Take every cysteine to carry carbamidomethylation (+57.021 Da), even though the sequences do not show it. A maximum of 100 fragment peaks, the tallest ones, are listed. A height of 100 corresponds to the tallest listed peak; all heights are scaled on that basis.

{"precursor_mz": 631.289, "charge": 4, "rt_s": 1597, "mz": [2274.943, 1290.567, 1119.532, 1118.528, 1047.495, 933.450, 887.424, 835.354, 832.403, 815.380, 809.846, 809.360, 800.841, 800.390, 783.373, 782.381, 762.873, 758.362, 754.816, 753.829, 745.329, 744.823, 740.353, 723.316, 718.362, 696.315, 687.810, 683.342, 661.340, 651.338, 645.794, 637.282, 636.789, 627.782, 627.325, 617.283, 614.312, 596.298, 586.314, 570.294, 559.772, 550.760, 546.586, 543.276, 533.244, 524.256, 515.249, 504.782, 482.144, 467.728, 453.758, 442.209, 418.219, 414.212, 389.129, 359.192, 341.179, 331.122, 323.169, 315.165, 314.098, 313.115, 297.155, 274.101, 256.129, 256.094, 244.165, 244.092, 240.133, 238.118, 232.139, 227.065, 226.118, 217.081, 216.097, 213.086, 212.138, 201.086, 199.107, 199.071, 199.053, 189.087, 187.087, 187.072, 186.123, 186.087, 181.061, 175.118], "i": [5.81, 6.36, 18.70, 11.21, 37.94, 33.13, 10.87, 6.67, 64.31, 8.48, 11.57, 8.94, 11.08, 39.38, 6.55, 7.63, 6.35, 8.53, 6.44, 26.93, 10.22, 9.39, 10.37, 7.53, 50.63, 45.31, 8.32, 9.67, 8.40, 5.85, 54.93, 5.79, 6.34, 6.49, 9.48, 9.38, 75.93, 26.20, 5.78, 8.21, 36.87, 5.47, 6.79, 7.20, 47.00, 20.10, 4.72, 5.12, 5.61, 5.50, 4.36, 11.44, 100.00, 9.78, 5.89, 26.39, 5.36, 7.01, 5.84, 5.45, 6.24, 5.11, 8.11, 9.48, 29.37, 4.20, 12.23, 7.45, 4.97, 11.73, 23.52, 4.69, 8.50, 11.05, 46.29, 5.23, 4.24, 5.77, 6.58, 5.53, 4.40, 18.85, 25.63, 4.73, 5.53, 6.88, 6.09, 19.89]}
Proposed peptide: KTEPSAWSQDTGDANTNGKDWGR selected as M+1 (prob. 90%)
Formula: C105H157N33O40; Calculated monoisotopic mass: 2520.1266 Da; Intensity explained: 80%; Protein match: Protein LYRIC (MTDH, Q86UE4); Protein positions: 316-338; Taxon: Homo sapiens; Precursor neutral mass: 2521.127 Da (M+1 peak); Residues the ladder does not order: K1-E3, P4-S5
Assignments: 418.219 [y3]; 614.312 [b6]; 832.403 [y7]; 645.794 [y12(2+)]; 718.362 [y6]; 533.244 [y4]; 216.097 [internal SQ]; 696.315 [y13(2+)]; 800.390 [b7]; 1047.495 [y9]; 559.772 [y10(2+)]; 933.450 [y8]; 256.129 [internal PSA]; 753.829 [y14(2+)]; 359.192 [b3]; 596.298 [b6-H2O]; 232.139 [y2]; 524.256 [y9(2+)]; 175.118 [y1]; 189.087 [internal DT-CO]; 1119.532 [y10 M+1]; 238.118 [internal PSA-H2O]; 442.209 [internal PSAW]; 1118.528 [y10]; 217.081 [internal DT]; 887.424 [b8]; 745.329 [y14-H2O(2+) M+1]; 274.101 [internal DTG]; 744.823 [y14-H2O(2+)]; 617.283 [y11(2+)]; 815.380 [y7-NH3]; 661.340 [y5]; 687.810 [y13-NH3(2+)]; 782.381 [b7-H2O]; 244.092 [internal QD]; 543.276 [b5]; 331.122 [internal SQD]; 186.087 [internal AN]; 1290.567 [y12]; 636.789 [y12-H2O(2+)]; 389.129 [internal DTGD]; 2274.943 [y21-NH3]; 637.282 [y12-NH3(2+)]; 586.314 [a6]; 199.071 [internal DT-H2O]; 186.123 [internal GK]; 550.760 [y10-H2O(2+)]; 341.179 [b3-H2O]; 313.115 [internal SQD-H2O]; 187.072 [internal DA]; 515.249 [y9-H2O(2+)]; 212.138 [b2-H2O]; 256.094 [internal DTG-H2O]

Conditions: Material from Homo sapiens was analysed. The digesting enzyme was trypsin. Acquired with HCD fragmentation.